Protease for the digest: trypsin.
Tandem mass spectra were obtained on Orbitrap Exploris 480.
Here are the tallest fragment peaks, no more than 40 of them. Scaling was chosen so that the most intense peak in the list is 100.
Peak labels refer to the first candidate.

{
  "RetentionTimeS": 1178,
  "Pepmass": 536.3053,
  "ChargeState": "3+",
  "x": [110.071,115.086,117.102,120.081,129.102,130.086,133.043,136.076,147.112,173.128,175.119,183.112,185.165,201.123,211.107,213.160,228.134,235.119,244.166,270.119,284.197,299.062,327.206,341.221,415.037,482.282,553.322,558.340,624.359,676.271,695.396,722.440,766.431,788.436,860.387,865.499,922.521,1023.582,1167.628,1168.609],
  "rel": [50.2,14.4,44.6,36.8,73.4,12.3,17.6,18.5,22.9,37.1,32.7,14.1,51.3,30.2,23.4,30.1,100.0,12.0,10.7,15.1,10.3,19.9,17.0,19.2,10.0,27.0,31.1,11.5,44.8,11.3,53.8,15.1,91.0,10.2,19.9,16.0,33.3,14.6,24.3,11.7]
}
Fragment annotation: imm. H at 110.071 | y1 at 175.119 | VL-CO internal at 185.165 | b2-NH3 at 211.107 | VL internal at 213.160 | b2 at 228.134 | b3 at 327.206 | QVL internal at 341.221 | y4 at 482.282 | y5 at 553.322 | y6 at 624.359 | y7 at 695.396 | y8 at 766.431 | y9 at 865.499 | y10 at 922.521 | y11 at 1023.582 | y13 at 1167.628
Likeliest peptide: VQVLGSTGVAAAAGLHR - high
Elemental formula: C69H119N23O21
Calculated monoisotopic mass: 1605.8951 Da
Cleavages seen: 12 of 16
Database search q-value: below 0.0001
Observed mass: 1605.894 Da